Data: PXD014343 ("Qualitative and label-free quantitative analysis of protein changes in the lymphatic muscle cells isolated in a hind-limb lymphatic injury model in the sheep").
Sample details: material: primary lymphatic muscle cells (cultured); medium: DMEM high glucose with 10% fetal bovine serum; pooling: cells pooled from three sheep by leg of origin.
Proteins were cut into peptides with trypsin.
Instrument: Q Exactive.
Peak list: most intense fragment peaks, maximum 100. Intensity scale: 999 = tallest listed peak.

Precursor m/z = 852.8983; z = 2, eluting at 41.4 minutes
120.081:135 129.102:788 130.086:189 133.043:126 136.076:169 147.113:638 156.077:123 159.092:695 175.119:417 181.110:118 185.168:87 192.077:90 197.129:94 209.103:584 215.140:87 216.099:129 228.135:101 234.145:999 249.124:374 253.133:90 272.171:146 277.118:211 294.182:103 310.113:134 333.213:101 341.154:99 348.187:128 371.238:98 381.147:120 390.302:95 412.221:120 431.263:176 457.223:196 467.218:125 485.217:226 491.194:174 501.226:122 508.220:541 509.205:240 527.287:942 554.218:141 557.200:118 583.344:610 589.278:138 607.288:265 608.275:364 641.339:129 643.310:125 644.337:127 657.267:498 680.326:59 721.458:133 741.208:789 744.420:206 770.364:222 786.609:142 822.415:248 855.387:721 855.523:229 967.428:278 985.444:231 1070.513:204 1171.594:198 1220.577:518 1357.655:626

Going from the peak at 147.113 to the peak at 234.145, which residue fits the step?
That is a gap of 87.032, so it matches serine (S) (residue mass 87.032).

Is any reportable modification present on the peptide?
Yes. To be listed: carbamidomethylation on C12.

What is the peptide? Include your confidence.
  FEAHGDINTIVC[Carbamidomethyl]NSK: 90%

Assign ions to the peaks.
[(120.081, "immonium F"), (129.102, "y1-H2O"), (130.086, "y1-NH3"), (133.043, "immonium C(cam)"), (147.113, "y1"), (234.145, "y2"), (249.124, "a2"), (277.118, "b2"), (310.113, "int. HGD"), (348.187, "y3"), (457.223, "a4"), (485.217, "b4"), (491.194, "y4-NH3"), (508.220, "y4"), (589.278, "y5-H2O"), (607.288, "y5"), (657.267, "b6"), (770.364, "y14-H2O++"), (967.428, "b9-H2O"), (985.444, "b9"), (1220.577, "y11"), (1357.655, "y12")]

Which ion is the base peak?
The peak at m/z 234.145 is the ion y2, which here means the last 2 residues (SK), charge 1+.

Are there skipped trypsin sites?
No missed sites.

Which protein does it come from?
Galectin (JEQ12_015116, A0A836ABE0), residues 153 to 167; the same sequence is also encoded elsewhere (other genes: 2).

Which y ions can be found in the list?
y1, y2, y3, y4, y5, y11 and y12.